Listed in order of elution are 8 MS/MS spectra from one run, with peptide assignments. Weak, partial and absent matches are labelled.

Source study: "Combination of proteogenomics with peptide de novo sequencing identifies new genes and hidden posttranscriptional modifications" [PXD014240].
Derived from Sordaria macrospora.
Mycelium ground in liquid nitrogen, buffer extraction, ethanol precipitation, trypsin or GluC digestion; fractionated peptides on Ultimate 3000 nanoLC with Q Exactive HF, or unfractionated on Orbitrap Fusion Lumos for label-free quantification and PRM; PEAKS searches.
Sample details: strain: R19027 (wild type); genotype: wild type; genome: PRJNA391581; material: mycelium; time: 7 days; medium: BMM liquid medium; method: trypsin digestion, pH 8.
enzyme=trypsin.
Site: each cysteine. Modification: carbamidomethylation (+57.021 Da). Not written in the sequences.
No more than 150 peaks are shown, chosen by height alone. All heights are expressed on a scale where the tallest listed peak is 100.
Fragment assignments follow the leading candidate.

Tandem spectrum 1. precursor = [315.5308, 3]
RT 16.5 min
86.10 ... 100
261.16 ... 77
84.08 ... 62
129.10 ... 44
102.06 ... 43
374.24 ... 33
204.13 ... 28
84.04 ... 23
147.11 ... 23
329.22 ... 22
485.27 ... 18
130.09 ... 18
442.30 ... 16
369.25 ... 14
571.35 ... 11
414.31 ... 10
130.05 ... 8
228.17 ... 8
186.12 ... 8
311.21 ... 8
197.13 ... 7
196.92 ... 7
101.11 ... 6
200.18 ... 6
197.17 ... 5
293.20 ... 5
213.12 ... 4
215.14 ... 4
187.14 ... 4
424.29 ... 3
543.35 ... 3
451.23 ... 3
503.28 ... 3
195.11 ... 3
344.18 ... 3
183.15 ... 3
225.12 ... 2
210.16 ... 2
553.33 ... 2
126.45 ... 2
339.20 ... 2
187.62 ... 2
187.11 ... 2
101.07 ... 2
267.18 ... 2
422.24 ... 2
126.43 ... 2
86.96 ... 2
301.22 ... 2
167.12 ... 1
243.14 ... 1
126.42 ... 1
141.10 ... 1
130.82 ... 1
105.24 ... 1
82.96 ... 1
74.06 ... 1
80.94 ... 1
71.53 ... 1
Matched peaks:
147.11	y1
74.06	y1++
204.13	y2
261.16	y3
374.24	y4
187.62	y4++
503.28	y5
228.17	b2
329.22	b3
442.30	b4
571.35	b5
129.10	y1-H2O
130.09	y1-NH3
186.12	y2-H2O
187.11	y2-NH3
485.27	y5-H2O
243.14	y5-H2O++
210.16	b2-H2O
311.21	b3-H2O
424.29	b4-H2O
553.33	b5-H2O
101.11	a1
200.18	a2
301.22	a3
414.31	a4
543.35	a5
187.14	internal-TL-CO
197.13	internal-TL-H2O
215.14	internal-TL
344.18	internal-TLE
84.04	imm. E-H2O
84.08	imm. K-NH3
86.10	imm. L/I
102.06	imm. E
Peptide matches:
- KVTLELGGK - 99%
Molecular formula: C42H77N11O13
Protein match: Aldehyde dehydrogenase (SMACR_08869, A0A8S8ZEQ2)

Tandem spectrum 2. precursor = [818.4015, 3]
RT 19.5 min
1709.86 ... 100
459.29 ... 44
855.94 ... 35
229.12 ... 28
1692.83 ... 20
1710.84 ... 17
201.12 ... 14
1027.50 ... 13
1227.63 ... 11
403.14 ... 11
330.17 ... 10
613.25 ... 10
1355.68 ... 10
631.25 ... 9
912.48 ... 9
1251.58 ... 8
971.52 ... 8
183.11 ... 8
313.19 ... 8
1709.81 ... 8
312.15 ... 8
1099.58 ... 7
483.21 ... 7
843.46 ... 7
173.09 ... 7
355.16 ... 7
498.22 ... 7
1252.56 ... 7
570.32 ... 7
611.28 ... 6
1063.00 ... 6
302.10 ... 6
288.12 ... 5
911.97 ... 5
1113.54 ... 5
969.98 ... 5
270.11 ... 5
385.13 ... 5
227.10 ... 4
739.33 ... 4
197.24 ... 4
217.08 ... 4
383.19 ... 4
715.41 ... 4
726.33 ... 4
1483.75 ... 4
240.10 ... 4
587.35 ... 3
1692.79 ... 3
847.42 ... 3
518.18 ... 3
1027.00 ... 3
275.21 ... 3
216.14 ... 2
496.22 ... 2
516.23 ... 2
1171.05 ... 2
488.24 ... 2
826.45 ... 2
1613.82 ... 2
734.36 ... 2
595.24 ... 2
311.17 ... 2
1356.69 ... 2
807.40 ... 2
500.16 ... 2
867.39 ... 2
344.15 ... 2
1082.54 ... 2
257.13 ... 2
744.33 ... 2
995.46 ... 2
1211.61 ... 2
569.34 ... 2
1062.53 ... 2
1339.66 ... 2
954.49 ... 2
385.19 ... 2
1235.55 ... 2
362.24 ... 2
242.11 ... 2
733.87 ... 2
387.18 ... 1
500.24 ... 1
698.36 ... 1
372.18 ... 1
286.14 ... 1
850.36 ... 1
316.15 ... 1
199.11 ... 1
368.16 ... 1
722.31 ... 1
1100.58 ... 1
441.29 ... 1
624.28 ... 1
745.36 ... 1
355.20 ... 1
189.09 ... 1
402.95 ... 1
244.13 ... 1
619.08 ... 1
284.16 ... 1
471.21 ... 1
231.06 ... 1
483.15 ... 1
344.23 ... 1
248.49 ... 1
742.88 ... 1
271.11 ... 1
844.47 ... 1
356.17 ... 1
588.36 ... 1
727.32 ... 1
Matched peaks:
275.21	y2
362.24	y3
459.29	y4
587.35	y5
715.41	y6
843.46	y7
971.52	y8
1099.58	y9
1227.63	y10
1355.68	y11
1483.75	y12
1709.86	y14
911.97	y15++
1027.00	y17++
229.12	b2
330.17	b3
516.23	b5
631.25	b6
744.33	b7
344.23	y3-H2O
441.29	y4-H2O
569.34	y5-H2O
570.32	y5-NH3
826.45	y7-NH3
954.49	y8-NH3
1082.54	y9-NH3
733.87	y12-NH3++
1692.83	y14-NH3
312.15	b3-H2O
383.19	b4-H2O
498.22	b5-H2O
613.25	b6-H2O
726.33	b7-H2O
201.12	a2
488.24	a5
189.09	internal-DT-CO
199.11	internal-PE-CO
216.14	internal-SK
217.08	internal-DT
227.10	internal-PE
257.13	internal-QQ
270.11	internal-DTA-H2O
288.12	internal-DTA
302.10	internal-ADD
313.19	internal-PSK
344.15	internal-DDI
355.16	internal-PEQ
403.14	internal-DTAD
483.21	internal-PEQQ
611.28	internal-PEQQQ
739.33	internal-PEQQQQ
271.11	internal-DTA-H2O isotope
356.17	internal-PEQ isotope
588.36	y5 isotope
844.47	y7 isotope
1100.58	y9 isotope
1356.69	y11 isotope
Peptide matches:
- LDTADDIPEQQQQQQQQPSKK - 99%
Molecular formula: C101H165N31O40
Protein match: Nucleoporin NUP120 (SMACR_04276, A0A8S8ZYE1)

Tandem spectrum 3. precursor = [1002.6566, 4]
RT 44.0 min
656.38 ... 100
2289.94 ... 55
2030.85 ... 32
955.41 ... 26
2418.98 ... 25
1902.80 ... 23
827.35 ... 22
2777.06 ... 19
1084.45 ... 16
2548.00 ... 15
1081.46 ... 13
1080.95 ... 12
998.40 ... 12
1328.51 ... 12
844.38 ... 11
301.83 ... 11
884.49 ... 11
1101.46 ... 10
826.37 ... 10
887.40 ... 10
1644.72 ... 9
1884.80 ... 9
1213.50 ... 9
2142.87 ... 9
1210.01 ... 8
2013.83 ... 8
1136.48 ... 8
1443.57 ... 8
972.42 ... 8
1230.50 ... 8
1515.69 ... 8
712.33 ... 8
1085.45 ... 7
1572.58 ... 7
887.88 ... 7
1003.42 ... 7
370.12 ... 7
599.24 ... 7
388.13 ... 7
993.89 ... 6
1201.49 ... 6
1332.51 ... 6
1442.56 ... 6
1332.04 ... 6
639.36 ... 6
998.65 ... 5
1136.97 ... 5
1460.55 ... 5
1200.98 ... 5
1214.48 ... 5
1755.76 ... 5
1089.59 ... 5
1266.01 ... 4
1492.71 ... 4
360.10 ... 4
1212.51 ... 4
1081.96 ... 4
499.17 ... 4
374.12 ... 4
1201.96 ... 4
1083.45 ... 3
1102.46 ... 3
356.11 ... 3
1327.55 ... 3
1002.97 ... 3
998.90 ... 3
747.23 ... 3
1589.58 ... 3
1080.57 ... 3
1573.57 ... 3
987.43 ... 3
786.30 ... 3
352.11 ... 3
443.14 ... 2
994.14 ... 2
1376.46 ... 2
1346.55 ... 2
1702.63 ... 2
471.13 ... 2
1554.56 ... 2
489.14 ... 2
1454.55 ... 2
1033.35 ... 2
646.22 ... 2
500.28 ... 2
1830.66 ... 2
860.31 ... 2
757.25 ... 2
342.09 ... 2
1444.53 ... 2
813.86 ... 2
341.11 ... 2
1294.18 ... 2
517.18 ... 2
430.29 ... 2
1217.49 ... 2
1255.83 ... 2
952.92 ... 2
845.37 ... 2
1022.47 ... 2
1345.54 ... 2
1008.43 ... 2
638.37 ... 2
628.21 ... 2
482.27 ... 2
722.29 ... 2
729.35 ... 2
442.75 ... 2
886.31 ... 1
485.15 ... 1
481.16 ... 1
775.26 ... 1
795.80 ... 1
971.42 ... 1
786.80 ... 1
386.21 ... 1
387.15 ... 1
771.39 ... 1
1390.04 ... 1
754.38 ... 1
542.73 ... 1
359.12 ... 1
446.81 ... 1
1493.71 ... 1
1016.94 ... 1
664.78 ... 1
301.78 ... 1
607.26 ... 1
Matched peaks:
430.29	y3
656.38	y5
771.39	y6
386.21	y6++
884.49	y7
442.75	y7++
1515.69	y12
1644.72	y13
887.40	y14++
1902.80	y15
1080.95	y17++
2289.94	y18
2418.98	y19
1210.01	y19++
2548.00	y20
1332.04	y21++
359.12	b3
729.35	b6
844.38	b7
972.42	b8
1101.46	b9
1230.50	b10
1345.54	b11
1460.55	b12
1589.58	b13
638.37	y5-H2O
639.36	y5-NH3
754.38	y6-NH3
813.86	y13-H2O++
1755.76	y14-H2O
1884.80	y15-H2O
2013.83	y16-H2O
2142.87	y17-H2O
1136.48	y18-H2O++
1136.97	y18-NH3++
1200.98	y19-H2O++
1266.01	y20-NH3++
341.11	b3-H2O
342.09	b3-NH3
443.14	b4-NH3
599.24	b5-NH3
712.33	b6-NH3
826.37	b7-H2O
827.35	b7-NH3
955.41	b8-NH3
1083.45	b9-H2O
1084.45	b9-NH3
542.73	b9-NH3++
1212.51	b10-H2O
1213.50	b10-NH3
1327.55	b11-H2O
1328.51	b11-NH3
1442.56	b12-H2O
1443.57	b12-NH3
722.29	b12-NH3++
1572.58	b13-NH3
786.30	b13-H2O++
1830.66	b15-NH3
998.40	precursor-NH3++++
360.10	internal-EDD
370.12	internal-EEE-H2O
388.13	internal-EEE
482.27	internal-PEVR
489.14	internal-EEDD
998.65	precursor-NH3++++ isotope
998.90	precursor-NH3++++ 2nd isotope
1102.46	b9 isotope
1201.49	y19-H2O++ isotope
1573.57	b13-NH3 isotope
Peptide matches:
- QDDTRLDQEEDDEEEEEEEEEEEEDIDPEVRR - 99%
Molecular formula: C157H239N43O80
Protein match: SH3 domain-containing protein (SMACR_07376, A0A8S8ZRZ9)

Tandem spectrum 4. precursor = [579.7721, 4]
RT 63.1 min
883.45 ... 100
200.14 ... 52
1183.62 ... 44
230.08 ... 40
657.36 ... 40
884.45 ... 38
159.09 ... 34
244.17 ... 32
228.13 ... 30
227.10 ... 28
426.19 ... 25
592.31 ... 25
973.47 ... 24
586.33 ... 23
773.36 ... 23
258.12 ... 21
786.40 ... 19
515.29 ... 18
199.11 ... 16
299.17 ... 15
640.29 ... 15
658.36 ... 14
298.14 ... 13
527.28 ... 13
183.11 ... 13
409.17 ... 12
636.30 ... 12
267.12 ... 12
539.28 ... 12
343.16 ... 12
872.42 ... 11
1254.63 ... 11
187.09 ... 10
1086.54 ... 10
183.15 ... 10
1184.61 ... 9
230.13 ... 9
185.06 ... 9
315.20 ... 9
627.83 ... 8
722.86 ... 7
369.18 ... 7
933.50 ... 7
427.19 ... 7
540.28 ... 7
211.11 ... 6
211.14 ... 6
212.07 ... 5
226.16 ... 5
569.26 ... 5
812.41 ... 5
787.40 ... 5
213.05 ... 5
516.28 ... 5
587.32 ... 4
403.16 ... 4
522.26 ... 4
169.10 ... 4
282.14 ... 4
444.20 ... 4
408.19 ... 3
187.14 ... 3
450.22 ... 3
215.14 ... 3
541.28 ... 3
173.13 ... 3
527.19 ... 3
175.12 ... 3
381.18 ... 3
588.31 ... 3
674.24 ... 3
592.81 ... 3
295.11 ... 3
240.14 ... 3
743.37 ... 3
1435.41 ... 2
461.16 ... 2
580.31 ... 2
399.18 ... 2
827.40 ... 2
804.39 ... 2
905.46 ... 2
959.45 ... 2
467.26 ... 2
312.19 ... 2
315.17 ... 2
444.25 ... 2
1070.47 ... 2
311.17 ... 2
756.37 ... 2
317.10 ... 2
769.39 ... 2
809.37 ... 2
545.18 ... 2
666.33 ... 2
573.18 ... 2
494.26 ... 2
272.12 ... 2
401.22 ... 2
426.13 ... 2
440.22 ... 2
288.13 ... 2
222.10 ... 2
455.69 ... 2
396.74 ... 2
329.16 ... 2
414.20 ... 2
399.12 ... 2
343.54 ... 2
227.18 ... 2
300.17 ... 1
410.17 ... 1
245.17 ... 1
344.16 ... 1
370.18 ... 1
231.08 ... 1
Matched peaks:
244.17	y2
315.20	y3
515.29	y5
586.33	y6
657.36	y7
786.40	y8
883.45	y9
230.08	b2
343.16	b3
743.37	b6
226.16	y2-H2O
212.07	b2-H2O
213.05	b2-NH3
426.19	b4-H2O
539.28	b5-H2O
315.17	a3
272.12	internal-EAA
298.14	internal-PEA
369.18	internal-PEAA
401.22	internal-TLW
440.22	internal-PEAAA
569.26	internal-PEAAAE
231.08	b2 isotope
245.17	y2 isotope
344.16	b3 isotope
370.18	internal-PEAA isotope
516.28	y5 isotope
540.28	b5-H2O isotope
658.36	y7 isotope
787.40	y8 isotope
884.45	y9 isotope
Peptide matches:
- DNLTLWTSSDNGEPEAAAEAPK - 99%
Molecular formula: C98H150N26O39
Protein match: 14-3-3 domain-containing protein (SMACR_04577, A0A8S9A2I6)

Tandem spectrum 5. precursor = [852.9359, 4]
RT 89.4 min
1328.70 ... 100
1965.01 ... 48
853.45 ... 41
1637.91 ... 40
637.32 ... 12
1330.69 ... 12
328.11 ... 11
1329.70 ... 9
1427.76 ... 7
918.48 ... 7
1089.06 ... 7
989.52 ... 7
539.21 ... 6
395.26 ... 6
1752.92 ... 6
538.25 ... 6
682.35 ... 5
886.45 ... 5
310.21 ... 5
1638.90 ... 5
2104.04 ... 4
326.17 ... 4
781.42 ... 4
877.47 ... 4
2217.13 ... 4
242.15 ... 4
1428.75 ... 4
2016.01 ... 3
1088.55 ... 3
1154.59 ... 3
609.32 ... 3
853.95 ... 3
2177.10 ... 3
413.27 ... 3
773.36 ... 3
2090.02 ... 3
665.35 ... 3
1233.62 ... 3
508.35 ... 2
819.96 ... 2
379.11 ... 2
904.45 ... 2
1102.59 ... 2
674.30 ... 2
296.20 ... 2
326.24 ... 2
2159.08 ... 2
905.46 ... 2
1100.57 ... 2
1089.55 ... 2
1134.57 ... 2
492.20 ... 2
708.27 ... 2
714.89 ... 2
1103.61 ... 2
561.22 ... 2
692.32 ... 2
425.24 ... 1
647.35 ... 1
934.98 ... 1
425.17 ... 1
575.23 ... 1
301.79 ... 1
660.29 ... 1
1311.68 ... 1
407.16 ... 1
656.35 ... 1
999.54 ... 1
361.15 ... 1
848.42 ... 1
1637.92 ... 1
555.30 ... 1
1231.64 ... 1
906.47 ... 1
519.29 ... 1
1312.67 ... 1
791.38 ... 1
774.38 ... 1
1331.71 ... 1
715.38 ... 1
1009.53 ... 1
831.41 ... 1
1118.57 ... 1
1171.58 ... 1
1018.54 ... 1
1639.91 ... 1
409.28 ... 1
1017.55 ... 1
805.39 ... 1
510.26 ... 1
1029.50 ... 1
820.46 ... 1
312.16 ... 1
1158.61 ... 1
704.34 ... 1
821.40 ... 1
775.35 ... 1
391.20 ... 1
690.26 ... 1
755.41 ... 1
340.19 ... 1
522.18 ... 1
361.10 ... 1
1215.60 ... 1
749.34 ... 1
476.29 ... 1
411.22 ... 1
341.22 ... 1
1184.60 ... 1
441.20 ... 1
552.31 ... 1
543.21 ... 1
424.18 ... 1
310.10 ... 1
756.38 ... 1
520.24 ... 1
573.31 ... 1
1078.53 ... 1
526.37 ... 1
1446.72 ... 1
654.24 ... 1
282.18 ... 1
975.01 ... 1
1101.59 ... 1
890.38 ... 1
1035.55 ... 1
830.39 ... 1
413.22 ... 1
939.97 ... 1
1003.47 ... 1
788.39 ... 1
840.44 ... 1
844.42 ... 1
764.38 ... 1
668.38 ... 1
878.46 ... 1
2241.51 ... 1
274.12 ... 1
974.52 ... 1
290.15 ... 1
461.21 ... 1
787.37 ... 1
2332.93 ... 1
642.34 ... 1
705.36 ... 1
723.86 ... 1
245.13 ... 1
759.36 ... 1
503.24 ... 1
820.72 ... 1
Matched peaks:
290.15	y2
391.20	y3
519.29	y4
682.35	y5
781.42	y6
918.48	y7
989.52	y8
1102.59	y9
1231.64	y10
411.22	y10+++
1328.70	y11
1427.76	y12
1637.91	y14
1752.92	y15
1965.01	y17
1088.55	y19++
764.38	y20+++
326.24	b3
413.27	b4
526.37	b5
904.45	b8
1017.55	b9
1233.62	b11
1330.69	b12
1311.68	y11-NH3
2159.08	y19-NH3
395.26	b4-H2O
508.35	b5-H2O
668.38	b6-H2O
755.41	b7-H2O
886.45	b8-H2O
999.54	b9-H2O
1215.60	b11-H2O
848.42	precursor-H2O++++
245.13	internal-ML
274.12	internal-IC
310.21	internal-PLV
326.17	internal-DPL
328.11	internal-PDD
340.19	internal-PEI
361.15	internal-SIC
379.11	internal-CSM
424.18	internal-DPNP
425.24	internal-DPLV
441.20	internal-DDPL
492.20	internal-ICSM
538.25	internal-PDDPL
539.21	internal-PNPDD
637.32	internal-PDDPLV
647.35	internal-PEIAHV
905.46	b8 isotope
906.47	b8 2nd isotope
1089.06	y19++ isotope
1089.55	y19++ 2nd isotope
1312.67	y11-NH3 isotope
1329.70	y11 isotope
Peptide matches:
- VLLSICSMLTDPNPDDPLVPEIAHVYKTDR - 99%
Molecular formula: C150H242N38O48S2
Protein match: Ubiquitin-conjugating enzyme E2-16 kDa (SMACR_08740, A0A8S8ZYI9)

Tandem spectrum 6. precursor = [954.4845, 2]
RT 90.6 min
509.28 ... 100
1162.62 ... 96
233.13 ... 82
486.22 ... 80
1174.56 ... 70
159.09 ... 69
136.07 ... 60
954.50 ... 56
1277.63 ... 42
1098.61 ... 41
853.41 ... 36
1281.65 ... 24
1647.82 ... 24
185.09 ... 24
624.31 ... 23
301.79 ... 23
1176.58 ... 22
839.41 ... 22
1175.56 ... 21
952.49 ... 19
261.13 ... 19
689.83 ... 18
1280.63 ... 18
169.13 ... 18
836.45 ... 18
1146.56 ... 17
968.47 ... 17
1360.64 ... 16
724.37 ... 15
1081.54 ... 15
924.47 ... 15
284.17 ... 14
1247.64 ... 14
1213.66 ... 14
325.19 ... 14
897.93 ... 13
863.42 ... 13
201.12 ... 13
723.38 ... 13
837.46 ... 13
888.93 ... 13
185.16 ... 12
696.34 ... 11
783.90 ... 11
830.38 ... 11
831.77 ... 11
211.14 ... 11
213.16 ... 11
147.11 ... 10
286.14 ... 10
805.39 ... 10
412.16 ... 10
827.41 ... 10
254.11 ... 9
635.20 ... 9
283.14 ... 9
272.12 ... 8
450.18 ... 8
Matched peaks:
147.11	y1
853.41	y7
952.49	y8
1162.62	y10
1277.63	y11
1647.82	y15
261.13	b2
1098.61	y10-CH4SO
723.38	y13-H2O++
233.13	a2
254.11	internal-PSS-H2O
272.12	internal-PSS
486.22	internal-PSSVD
Peptide matches:
- M(ox)LPSSVDPLVSLMM(ox)VEK - 50%
- M(ox)LPSSVDPLVSLM(ox)MVEK - 35%
Protein match: 26S proteasome regulatory subunit 8 homolog (SMACR_04125, A0A8S8ZHT0)

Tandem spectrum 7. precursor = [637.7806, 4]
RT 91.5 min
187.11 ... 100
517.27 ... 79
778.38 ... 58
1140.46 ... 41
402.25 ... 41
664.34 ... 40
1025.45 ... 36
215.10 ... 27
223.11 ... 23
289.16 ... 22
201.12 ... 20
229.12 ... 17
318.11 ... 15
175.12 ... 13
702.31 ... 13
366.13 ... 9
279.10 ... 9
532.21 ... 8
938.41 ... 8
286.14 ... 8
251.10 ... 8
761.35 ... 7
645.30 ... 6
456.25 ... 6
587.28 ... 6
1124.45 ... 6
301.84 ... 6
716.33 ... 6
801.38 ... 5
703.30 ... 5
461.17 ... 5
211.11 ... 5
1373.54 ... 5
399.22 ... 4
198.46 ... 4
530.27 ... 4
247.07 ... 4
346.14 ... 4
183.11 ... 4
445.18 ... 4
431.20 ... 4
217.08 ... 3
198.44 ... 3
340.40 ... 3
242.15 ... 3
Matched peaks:
175.12	y1
289.16	y2
402.25	y3
517.27	y4
664.34	y5
778.38	y6
938.41	y7
1025.45	y8
1140.46	y9
215.10	b2
346.14	b3
461.17	b4
532.21	b5
702.31	b7
801.38	b8
761.35	y6-NH3
1373.54	y11-NH3
187.11	a2
201.12	internal-VE-CO
211.11	internal-VE-H2O
217.08	internal-ES
223.11	internal-SY-CO
229.12	internal-VE
247.07	internal-MD
251.10	internal-SY
279.10	internal-YD
286.14	internal-GVE
318.11	internal-MDA
366.13	internal-SYD
399.22	internal-LGVE
431.20	internal-MDAL
Peptide matches:
- DVMDALGVEVESYDSCNFDINR - 99%
Molecular formula: C106H162N28O41S2
Protein match: Carboxypeptidase (SMACR_01911, A0A8S8ZX07)

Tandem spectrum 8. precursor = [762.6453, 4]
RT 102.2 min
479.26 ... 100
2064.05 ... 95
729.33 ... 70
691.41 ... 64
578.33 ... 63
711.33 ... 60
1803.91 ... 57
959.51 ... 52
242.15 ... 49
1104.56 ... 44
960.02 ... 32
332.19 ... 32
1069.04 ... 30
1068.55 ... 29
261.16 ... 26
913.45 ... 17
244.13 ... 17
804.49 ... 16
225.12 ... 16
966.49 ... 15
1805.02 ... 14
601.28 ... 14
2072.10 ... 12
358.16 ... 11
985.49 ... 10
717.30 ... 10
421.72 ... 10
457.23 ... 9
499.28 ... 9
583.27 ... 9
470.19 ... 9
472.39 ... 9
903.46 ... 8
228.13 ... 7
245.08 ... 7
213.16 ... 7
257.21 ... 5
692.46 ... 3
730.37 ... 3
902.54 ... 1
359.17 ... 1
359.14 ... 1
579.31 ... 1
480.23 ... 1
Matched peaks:
261.16	y2
332.19	y3
479.26	y4
578.33	y5
691.41	y6
804.49	y7
1803.91	y16
2064.05	y18
242.15	b2
729.33	b7
913.45	b9
244.13	y2-NH3
225.12	b2-NH3
583.27	b6-NH3
711.33	b7-H2O
966.49	b10-H2O
985.49	b18-NH3++
228.13	internal-LN
245.08	internal-DE
Peptide matches:
- LQTAADELAAM(ox)LNEEELKDAALLVFANK - 90%
Molecular formula: C133H219N33O46S
Protein match: ARL1 protein (SMACR_01943, A0A8S8ZLM4)